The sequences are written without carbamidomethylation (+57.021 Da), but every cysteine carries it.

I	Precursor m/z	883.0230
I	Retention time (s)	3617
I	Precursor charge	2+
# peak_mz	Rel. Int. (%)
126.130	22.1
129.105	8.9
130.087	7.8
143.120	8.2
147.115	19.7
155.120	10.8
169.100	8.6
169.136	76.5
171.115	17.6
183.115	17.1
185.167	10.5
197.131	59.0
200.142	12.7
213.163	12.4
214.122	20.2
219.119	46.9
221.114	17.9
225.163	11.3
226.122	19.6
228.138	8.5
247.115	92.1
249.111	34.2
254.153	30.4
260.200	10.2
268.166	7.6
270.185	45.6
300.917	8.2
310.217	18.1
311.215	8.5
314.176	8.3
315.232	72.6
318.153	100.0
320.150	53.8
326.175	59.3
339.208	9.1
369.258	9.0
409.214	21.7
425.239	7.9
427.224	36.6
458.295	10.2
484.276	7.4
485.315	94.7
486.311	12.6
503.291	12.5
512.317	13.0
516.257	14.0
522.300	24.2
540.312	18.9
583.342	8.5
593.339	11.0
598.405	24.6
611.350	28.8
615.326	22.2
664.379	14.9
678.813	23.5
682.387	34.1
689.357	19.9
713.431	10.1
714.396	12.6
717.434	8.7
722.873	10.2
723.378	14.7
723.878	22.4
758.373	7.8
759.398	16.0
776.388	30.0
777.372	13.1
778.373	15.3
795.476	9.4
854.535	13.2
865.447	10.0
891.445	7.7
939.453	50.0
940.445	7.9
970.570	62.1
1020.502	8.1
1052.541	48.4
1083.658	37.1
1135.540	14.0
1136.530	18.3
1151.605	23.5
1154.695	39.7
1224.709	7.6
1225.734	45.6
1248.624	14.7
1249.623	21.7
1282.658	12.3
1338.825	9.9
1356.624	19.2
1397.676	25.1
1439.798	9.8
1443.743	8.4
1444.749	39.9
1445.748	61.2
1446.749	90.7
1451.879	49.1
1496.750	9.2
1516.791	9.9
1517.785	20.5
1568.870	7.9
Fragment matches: 147.115 is y1 +K | 260.200 is y2 +I | 485.315 is y5 +PAG | 598.405 is y6 +I | 713.431 is y7 +D | 970.570 is y10 +SGL | 1083.658 is y11 +I | 1154.695 is y12 +A | 1225.734 is y13 +A | 1338.825 is y14 +L | 197.131 is b2 +PV | 326.175 is b3 +E | 427.224 is b4 +T | 540.312 is b5 +L | 611.350 is b6 +A | 682.387 is b7 +A | 795.476 is b8 +I | 129.105 is y1-H2O | 130.087 is y1-NH3 | 409.214 is b4-H2O | 522.300 is b5-H2O | 593.339 is b6-H2O | 664.379 is b7-H2O | 169.136 is a2 | 512.317 is a5 | 226.122 is int(PAG) | 339.208 is int(IPAG) | 369.258 is int(LAAI)
Hits:
#1 PVETLAAISGLDIPAGIK	confident, 99%
Mods: none
Chemical formula: C80H137N19O25
Calculated mass: 1764.0033 Da
Matched intensity: 34%
Bond coverage: 12 of 17
Protein: Acetaldehyde dehydrogenase (BTBSAS_20015, A0A1D2LUF8)
Taxon: Brochothrix thermosphacta
Neutral mass: 1764.031 Da

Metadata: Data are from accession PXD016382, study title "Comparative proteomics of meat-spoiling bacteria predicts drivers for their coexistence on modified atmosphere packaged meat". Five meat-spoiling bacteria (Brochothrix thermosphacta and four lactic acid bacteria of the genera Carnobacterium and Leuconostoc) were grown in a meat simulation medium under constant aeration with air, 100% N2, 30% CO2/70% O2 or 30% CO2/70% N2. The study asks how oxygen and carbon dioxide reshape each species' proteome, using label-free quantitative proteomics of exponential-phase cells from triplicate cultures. Proteins were cut into peptides with trypsin. Fragmentation by HCD; spectra measured on Q Exactive HF-X.